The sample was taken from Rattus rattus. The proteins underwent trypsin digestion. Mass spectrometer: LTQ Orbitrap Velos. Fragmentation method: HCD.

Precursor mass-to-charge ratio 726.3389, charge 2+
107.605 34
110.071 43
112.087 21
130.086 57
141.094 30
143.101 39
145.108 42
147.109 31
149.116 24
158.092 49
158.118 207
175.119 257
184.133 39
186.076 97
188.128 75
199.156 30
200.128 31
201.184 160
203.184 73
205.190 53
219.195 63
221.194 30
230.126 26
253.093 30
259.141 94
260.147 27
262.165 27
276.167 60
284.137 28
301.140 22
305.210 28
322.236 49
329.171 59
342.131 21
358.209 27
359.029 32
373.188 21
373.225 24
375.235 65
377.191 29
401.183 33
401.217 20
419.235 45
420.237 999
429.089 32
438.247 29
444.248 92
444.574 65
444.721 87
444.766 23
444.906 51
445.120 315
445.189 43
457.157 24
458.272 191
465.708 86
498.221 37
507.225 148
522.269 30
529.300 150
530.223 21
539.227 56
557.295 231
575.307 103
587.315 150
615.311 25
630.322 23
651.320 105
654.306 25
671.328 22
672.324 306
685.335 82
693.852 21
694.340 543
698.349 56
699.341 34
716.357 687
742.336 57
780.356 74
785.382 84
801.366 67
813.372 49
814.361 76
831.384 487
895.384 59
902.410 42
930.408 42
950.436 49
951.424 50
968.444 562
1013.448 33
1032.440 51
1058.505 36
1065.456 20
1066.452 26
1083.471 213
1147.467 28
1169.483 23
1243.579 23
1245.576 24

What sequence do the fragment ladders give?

Precursor: m/z 726.3389; charge: 2+; neutral mass: 1450.663 Da.

From a start of water plus a proton (19.018), the y ions read from the C-terminal end:
y1 175.119: +156.101 = R
y2 276.167: +101.048 = T
y3 375.235: +99.068 = V
y4 522.269: +147.034 = M(+15.99)
y5 651.320: +129.051 = E
y6 780.356: +129.036 = E
y7 895.384: +115.028 = maybe D
y8 1032.440: +137.056 = H
Interval from the last y ion to the full peptide (MH+): 419.23 = D with the terminal +304.21

The b-ion series, read from the N-terminus, with a start of 1.007 (one proton):
b1 420.237: +419.230 = D with the terminal +304.21
b2 557.295: +137.058 = H
b3 672.324: +115.029 = maybe D
b4 801.366: +129.042 = E
b5 930.408: +129.042 = E

Combined: (+304.21)-DH{115.029}EEM(+15.99)VTR. These steps give only the mass of each gap.

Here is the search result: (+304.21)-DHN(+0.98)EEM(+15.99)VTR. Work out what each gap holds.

Gap 115.029 -> N(+0.98) (115.027)
Peptide mass: 1450.667 Da (calculated).

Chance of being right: 99%
Interpreted peaks:
175.12 y1
276.17 y2
375.24 y3
522.27 y4
651.32 y5
780.36 y6
895.38 y7
1032.44 y8
420.24 b1
557.30 b2
672.32 b3
801.37 b4
401.18 b4^2
930.41 b5
465.71 b5^2
539.23 b6^2
158.09 y1-NH3
259.14 y2-NH3
358.21 y3-NH3
458.27 y4-CH4SO
587.32 y5-CH4SO
716.36 y6-CH4SO
831.38 y7-CH4SO
968.44 y8-CH4SO
654.31 b3-H2O
1013.45 b6-CH4SO
530.22 b6-H2O^2
529.30 a2
902.41 a5
694.34 precursor-CH4SO^2
110.07 Imm-H
112.09 Imm-R-NH3
305.21 whole tag
260.15 y2-NH3+i